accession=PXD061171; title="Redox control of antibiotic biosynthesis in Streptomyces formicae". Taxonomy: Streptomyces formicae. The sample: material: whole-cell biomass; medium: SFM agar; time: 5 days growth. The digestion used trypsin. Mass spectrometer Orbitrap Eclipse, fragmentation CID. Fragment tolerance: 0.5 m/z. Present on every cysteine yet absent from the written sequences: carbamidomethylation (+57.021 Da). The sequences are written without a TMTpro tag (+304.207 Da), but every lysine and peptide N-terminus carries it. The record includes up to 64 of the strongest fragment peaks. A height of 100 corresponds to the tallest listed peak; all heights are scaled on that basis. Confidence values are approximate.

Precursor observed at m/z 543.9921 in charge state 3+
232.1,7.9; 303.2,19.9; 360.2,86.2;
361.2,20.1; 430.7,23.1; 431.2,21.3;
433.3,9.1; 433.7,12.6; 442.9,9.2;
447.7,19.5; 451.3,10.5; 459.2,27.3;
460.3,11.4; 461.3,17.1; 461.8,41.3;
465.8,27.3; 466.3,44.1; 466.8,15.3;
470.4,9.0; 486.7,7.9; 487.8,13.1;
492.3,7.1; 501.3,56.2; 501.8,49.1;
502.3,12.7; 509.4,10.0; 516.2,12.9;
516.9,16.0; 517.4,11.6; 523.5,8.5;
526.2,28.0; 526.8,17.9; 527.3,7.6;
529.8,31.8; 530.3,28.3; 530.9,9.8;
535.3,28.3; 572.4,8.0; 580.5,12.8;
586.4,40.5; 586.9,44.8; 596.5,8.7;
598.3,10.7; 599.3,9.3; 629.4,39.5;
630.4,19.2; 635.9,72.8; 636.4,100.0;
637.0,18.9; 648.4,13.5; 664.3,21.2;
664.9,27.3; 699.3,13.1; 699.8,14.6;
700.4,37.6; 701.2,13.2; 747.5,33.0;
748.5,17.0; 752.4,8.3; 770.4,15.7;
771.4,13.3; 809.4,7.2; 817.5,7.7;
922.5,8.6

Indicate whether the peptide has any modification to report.
No, there is none to report.

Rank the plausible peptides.
AGEVVGLAGLVGAGR - secure

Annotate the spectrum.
{"y2": 232.1, "y3": 303.2, "y4": 360.2, "y4 M+1": 361.2, "b2": 433.3, "y5": 459.2, "y5 M+1": 460.3, "b7++": 465.8, "b8-H2O++": 492.3, "b8++": 501.3, "b9++": 529.8, "y6": 572.4, "b10++": 586.4, "y7": 629.4, "y7 M+1": 630.4, "b11++": 635.9, "b12++": 664.9, "b13++": 699.8, "y8": 700.4, "b6": 817.5}

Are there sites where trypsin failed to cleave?
No site was missed.

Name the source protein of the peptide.
Ribose ABC transport system, ATP-binding protein RbsA (KY5_6280c, A0A291QIB3), residues 279 to 293.

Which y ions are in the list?
y2, y3, y4, y5, y6, y7 and y8.